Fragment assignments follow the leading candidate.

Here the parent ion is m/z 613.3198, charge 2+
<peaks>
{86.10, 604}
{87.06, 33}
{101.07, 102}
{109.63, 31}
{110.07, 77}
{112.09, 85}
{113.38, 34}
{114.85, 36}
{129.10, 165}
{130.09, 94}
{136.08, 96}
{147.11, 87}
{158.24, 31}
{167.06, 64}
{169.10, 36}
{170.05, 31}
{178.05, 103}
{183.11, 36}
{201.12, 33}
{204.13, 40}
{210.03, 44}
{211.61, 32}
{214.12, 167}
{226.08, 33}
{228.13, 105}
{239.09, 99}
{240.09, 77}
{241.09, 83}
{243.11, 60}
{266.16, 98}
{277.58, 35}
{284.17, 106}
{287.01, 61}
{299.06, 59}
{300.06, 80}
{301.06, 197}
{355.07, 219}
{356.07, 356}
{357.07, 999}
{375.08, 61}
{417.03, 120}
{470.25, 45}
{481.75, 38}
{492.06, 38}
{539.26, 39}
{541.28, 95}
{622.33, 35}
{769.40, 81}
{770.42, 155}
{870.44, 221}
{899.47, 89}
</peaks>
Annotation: [(147.11, "y1 +K"), (284.17, "y2 +H"), (470.25, "y3 +W"), (541.28, "y4 +A"), (769.40, "y6 +LD"), (870.44, "y7 +T"), (228.13, "b2 +IN"), (129.10, "y1-H2O"), (130.09, "y1-NH3"), (266.16, "y2-H2O"), (86.10, "imm. L/I"), (87.06, "imm. N"), (101.07, "imm. Q"), (110.07, "imm. H")]
Suggested sequence: INQTLDAWHK
How sure: very strong
Elemental formula: C55H84N16O16 | Precursor mass error: -0.1 ppm | Bonds covered: 7 of 9 | Observed mass: 1224.625 Da | Residues the ladder does not order: I1-N2, L5-D6

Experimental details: Sample: Flavobacterium johnsoniae. Conditions of this sample: strain: CJ1827 (streptomycin-resistant derivative of ATCC 17061); material: cell lysate; medium: Casitone Yeast Extract (CYE); extract: anti-GFP co-immunoprecipitation after DSSO cross-linking. The proteins had been digested by trypsin. Note that the instrument was Q Exactive Plus. Fragments with a clear isotope pattern were recalculated as singly charged ions.